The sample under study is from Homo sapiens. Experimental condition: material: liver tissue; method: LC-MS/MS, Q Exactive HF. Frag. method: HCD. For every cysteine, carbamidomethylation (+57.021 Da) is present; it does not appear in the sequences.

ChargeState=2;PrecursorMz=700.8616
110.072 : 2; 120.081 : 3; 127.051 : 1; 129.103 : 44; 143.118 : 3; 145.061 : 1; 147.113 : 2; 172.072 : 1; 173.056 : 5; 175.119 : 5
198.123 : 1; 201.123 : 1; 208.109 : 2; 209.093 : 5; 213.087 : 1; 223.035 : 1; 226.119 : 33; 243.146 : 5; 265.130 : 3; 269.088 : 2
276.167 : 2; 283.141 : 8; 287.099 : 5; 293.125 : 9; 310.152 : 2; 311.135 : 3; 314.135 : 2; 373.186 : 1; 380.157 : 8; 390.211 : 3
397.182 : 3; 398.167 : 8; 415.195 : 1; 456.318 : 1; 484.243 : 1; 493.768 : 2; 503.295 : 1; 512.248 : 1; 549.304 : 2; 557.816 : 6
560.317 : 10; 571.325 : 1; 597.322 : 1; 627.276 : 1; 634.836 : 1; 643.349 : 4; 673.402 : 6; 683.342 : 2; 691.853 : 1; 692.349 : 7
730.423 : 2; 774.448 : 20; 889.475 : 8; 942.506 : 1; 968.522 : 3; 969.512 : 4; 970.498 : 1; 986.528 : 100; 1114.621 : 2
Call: DGNKPDTLGLNTR [very strong]
Mods: none | Theoretical neutral mass: 1399.7056 Da
Assignments:
  175.119 y1
  276.167 y2
  390.211 y3
  503.295 y4
  560.317 y5
  673.402 y6
  774.448 y7
  889.475 y8
  986.528 y9
  493.768 y9^2+
  1114.621 y10
  557.816 y10^2+
  643.349 y12^2+
  173.056 b2
  287.099 b3
  415.195 b4
  512.248 b5
  627.276 b6
  373.186 y3-NH3
  968.522 y9-H2O
  969.512 y9-NH3
  549.304 y10-NH3^2+
  634.836 y12-NH3^2+
  269.088 b3-H2O
  397.182 b4-H2O
  398.167 b4-NH3
  145.061 a2
  691.853 parent-H2O^2+
  692.349 parent-NH3^2+
  172.072 int(GN)
  213.087 int(PD)
  243.146 int(NK)
  314.135 int(PDT)
  484.243 int(PDTLG)
  597.322 int(PDTLGL)